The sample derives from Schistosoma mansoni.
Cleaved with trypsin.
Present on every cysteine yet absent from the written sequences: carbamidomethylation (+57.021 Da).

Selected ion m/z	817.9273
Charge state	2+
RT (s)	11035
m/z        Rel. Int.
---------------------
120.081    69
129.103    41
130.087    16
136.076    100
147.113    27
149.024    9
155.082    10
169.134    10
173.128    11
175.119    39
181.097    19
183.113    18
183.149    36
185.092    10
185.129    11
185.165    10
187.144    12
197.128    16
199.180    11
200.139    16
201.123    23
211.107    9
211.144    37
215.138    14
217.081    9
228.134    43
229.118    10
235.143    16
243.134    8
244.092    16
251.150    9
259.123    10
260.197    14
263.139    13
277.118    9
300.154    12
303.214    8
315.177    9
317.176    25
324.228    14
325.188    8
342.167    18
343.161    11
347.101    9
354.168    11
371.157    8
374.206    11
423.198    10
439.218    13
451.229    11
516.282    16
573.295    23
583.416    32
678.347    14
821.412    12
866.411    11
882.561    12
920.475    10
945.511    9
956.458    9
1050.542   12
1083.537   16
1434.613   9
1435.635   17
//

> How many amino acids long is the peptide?
Peptide length = 16 residues.

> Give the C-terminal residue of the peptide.
Lysine, K.

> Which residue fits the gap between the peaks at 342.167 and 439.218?
The interval measures 97.051 and matches proline (P), residue mass 97.053.

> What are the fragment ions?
{"y1 +K": 147.113, "y6": 516.282, "y7 +G": 573.295, "y9 +FT": 821.412, "y10 +V": 920.475, "y11 +Y": 1083.537, "b3 +(ac)-ADL": 342.167, "b4 +P": 439.218, "y1-H2O": 129.103, "y1-NH3": 130.087, "int LPI": 324.228, "int TGPS": 343.161, "int PIY": 374.206, "imm(F)": 120.081, "imm(Y)": 136.076}

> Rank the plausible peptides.
(ac)-ADLPIYVFTGPSGAGK 0.99

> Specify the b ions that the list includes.
b3 and b4.

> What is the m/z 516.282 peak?
m/z 516.282 is assigned as y6, that is, the last 6 residues (PSGAGK), charge 1+.

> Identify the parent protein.
guanylate kinase (A0A5K4F2K4), residues 2 to 17.